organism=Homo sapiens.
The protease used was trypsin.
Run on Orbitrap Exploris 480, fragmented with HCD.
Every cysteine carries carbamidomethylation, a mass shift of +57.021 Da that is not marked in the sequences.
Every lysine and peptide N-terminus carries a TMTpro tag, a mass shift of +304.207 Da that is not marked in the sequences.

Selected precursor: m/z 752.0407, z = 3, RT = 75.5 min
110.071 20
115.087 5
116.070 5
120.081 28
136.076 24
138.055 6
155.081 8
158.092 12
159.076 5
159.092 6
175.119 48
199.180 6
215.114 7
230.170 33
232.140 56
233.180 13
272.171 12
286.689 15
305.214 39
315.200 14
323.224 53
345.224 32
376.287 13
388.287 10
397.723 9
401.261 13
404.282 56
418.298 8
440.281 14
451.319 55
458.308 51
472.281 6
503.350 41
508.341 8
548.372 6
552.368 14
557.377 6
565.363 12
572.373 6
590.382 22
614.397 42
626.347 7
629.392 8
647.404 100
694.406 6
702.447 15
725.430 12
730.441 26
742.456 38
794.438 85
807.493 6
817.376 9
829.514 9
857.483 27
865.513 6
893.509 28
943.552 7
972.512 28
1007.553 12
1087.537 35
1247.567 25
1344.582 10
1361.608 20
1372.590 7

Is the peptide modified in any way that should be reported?
Yes, it carries oxidation on M5 and deamidation on N9.

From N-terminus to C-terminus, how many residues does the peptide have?
It contains 18 residues.

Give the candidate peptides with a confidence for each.
* VVSGM(ox)VNCN(deam)DDQGVLLGR | 99%

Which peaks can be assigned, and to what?
158.092 y1-NH3, 175.119 y1, 215.114 y2-NH3, 232.140 y2, 305.214 intact tag, 345.224 y3, 376.287 a1, 404.282 b1, 458.308 y4, 503.350 b2, 557.377 y5, 572.373 b3-H2O, 590.382 b3, 614.397 y6, 629.392 b4-H2O, 647.404 b4, 725.430 y7-NH3, 730.441 b5-CH4SO, 742.456 y7, 794.438 b5, 829.514 b6-CH4SO, 857.483 y8, 865.513 a6, 893.509 b6, 943.552 b7-CH4SO, 972.512 y9, 1007.553 b7, 1087.537 y10, 1247.567 y11, 1344.582 y12-NH3, 1361.608 y12

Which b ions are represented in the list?
b1, b2, b3, b4, b5, b6 and b7.

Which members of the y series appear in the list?
y1, y2, y3, y4, y5, y6, y7, y8, y9, y10, y11 and y12.

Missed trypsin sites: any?
Count: 0.